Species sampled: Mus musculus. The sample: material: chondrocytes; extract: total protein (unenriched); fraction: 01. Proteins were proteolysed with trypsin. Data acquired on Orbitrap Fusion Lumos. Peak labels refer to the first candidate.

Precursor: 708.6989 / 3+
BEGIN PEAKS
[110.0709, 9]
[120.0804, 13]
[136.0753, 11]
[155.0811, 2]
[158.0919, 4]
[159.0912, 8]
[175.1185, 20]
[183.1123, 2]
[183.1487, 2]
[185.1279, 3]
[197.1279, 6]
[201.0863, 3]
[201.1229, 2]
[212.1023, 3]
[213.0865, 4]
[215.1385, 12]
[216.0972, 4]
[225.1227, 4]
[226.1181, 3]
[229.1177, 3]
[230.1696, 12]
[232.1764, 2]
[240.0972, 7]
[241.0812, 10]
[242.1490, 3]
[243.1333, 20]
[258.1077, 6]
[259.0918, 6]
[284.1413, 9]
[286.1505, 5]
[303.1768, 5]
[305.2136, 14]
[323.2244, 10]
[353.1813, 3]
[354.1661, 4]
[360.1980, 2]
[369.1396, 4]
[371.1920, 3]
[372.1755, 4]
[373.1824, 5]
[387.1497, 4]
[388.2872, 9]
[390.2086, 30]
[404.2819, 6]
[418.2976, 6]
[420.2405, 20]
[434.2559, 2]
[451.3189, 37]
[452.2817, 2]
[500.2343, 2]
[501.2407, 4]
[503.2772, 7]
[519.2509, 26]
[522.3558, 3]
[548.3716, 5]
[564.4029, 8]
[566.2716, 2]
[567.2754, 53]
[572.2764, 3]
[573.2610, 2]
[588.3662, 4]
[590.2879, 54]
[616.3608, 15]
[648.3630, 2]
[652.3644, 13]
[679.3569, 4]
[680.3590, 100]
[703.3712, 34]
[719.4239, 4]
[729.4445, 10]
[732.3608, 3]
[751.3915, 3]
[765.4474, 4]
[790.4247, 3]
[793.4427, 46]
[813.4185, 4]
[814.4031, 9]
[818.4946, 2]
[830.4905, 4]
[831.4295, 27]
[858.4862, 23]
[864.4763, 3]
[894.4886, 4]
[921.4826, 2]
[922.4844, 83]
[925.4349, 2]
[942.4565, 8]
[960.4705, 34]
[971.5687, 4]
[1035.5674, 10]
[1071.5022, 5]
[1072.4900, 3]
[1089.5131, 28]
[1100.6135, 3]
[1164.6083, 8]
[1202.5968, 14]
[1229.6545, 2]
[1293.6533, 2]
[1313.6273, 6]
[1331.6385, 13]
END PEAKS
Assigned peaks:
y1	175.1185
y2	303.1768
y3	390.2086
y4	519.2509
y5	590.2879
y6	703.3712
y7	831.4295
y8	960.4705
y9	1089.5131
y10	1202.5968
y11	1331.6385
b1	420.2405
b2	567.2754
b3	680.3590
b4	793.4427
b5	922.4844
b6	1035.5674
b7	1164.6083
b8	1293.6533
y1-NH3	158.0919
y2-NH3	286.1505
y3-NH3	373.1824
y4-H2O	501.2407
y5-H2O	572.2764
y5-NH3	573.2610
y7-H2O	813.4185
y7-NH3	814.4031
y8-H2O	942.4565
y9-H2O	1071.5022
y9-NH3	1072.4900
y11-H2O	1313.6273
b2-CH4SO	503.2772
b3-CH4SO	616.3608
b4-CH4SO	729.4445
b5-CH4SO	858.4862
b6-CH4SO	971.5687
b7-CH4SO	1100.6135
b8-CH4SO	1229.6545
a3	652.3644
a4	765.4474
a5	894.4886
int(LA)	185.1279
int(AE)	201.0863
int(LE-CO)	215.1385
int(SQ)	216.0972
int(LE-H2O)	225.1227
int(EQ-H2O)	240.0972
int(EE-H2O)	241.0812
int(QL)	242.1490
int(LE)	243.1333
int(EQ)	258.1077
int(EE)	259.0918
int(EQL-H2O)	353.1813
int(ELE-H2O)	354.1661
int(EEQ-H2O)	369.1396
int(EQL)	371.1920
int(ELE)	372.1755
int(EEQ)	387.1497
int(LEEQ)	500.2343
intact tag	305.2136
Putative IDs:
1. (tmtpro)-DM(ox)LLELEEQLAESQR (confidence 0.99)
Precursor error: +0.4 ppm | Matched intensity: 80% | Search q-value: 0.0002 | Measured neutral mass: 2123.075 Da | Order not fixed by the main ion series: none